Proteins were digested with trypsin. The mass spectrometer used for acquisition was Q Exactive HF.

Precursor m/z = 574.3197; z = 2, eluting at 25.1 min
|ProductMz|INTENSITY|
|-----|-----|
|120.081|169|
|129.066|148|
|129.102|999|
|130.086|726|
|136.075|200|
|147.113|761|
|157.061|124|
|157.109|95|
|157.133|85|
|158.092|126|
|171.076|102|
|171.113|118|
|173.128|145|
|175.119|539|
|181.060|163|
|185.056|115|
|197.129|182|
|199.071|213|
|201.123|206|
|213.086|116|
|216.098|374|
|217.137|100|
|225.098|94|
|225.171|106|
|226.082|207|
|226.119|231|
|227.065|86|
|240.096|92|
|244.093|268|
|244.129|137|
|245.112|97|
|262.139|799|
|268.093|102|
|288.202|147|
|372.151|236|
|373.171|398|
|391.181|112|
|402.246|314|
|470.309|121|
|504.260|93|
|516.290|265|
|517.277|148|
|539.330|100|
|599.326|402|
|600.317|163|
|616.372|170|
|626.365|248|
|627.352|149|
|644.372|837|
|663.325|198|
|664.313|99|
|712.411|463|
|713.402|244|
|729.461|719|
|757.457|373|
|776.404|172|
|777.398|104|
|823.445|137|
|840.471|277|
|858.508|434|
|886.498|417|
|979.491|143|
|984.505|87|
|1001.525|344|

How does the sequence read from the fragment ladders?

At charge 2+, a precursor m/z of 574.3197 gives a neutral mass of 1146.625 Da.

Starting from water plus a proton (19.018), the y series reads from the C-terminus:
y1 147.113: +128.095 = K
y2 262.139: +115.026 = D
y3 391.181: +129.042 = E
y 777.398: +386.217 = residues not identified by this step
From the end of the y ladder to the whole peptide (MH+): 370.23 = residues not identified by this step

b ladder from the N-terminus, baseline proton = 1.007:
b 470.309: +469.302 = residues not identified by this step
b 644.372: +174.063 = perhaps S + S
b 757.457: +113.085 = L/I
b 886.498: +129.041 = E
b 1001.525: +115.027 = D
Last b ion to MH+ minus water: 128.10 = K

Given the precursor mass, the b ion at 470.309 and the y ion at 777.398 break bonds that are 99.07 apart: V

What the steps support is [370.23]V[174.063]LEDK; they leave the rest open. Mass does not tell L from I, so L stands for either.

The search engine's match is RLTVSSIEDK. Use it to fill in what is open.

The gap of 370.23 is RLT, calculated 370.233.
The gap of 174.063 is SS, calculated 174.064.
Peptide mass: 1146.624 Da (calculated).

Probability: 0.99
Peak annotations: y1-H2O = 129.102 | y1-NH3 = 130.086 | y1 = 147.113 | y2-H2O = 244.129 | y2-NH3 = 245.112 | y2 = 262.139 | y3-H2O = 373.171 | y3 = 391.181 | b4 = 470.309 | b5-H2O = 539.330 | a6 = 616.372 | b6-H2O = 626.365 | b6-NH3 = 627.352 | b6 = 644.372 | a7 = 729.461 | b7 = 757.457 | y7 = 777.398 | a8 = 858.508 | b8 = 886.498 | b9-NH3 = 984.505 | b9 = 1001.525